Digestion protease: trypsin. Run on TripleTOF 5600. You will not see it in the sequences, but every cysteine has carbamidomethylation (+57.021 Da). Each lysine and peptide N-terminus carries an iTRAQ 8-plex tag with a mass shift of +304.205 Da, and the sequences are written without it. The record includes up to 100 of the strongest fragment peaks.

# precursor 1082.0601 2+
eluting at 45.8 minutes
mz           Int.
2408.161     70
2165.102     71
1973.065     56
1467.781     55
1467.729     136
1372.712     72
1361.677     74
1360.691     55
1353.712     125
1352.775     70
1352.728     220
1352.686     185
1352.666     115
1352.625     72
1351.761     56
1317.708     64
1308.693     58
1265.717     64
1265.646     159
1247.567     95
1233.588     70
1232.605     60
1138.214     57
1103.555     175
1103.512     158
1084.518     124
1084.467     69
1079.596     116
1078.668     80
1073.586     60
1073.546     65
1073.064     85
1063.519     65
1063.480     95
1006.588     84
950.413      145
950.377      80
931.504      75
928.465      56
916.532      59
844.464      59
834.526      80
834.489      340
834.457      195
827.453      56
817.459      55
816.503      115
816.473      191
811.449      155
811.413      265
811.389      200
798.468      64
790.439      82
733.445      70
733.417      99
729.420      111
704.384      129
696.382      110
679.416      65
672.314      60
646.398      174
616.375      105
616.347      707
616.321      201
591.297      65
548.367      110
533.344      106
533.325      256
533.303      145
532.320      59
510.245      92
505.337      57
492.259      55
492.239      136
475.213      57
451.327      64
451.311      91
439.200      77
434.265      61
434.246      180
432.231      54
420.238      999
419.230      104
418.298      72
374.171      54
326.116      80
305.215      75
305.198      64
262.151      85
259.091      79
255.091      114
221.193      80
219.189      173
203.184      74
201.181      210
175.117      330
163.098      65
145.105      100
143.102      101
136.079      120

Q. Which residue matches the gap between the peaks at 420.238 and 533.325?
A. Here the gap is 113.087, a match for leucine or isoleucine (L/I) with its residue mass of 113.084.

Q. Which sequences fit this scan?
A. DIYDSGEYLVLVTTDR
Conf.: 99%

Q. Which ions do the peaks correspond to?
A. 175.12 -> y1; 374.17 -> y3-NH3; 420.24 -> b1; 475.21 -> y4-NH3; 492.24 -> y4; 505.34 -> a2; 533.33 -> b2; 591.30 -> y5; 696.38 -> b3; 704.38 -> y6; 811.41 -> b4; 916.53 -> y8; 1073.06 -> prec-H2O++; 1073.55 -> prec-NH3++; 1079.60 -> y9; 1084.52 -> b7; 1247.57 -> b8; 1265.65 -> y11; 1352.69 -> y12; 1467.73 -> y13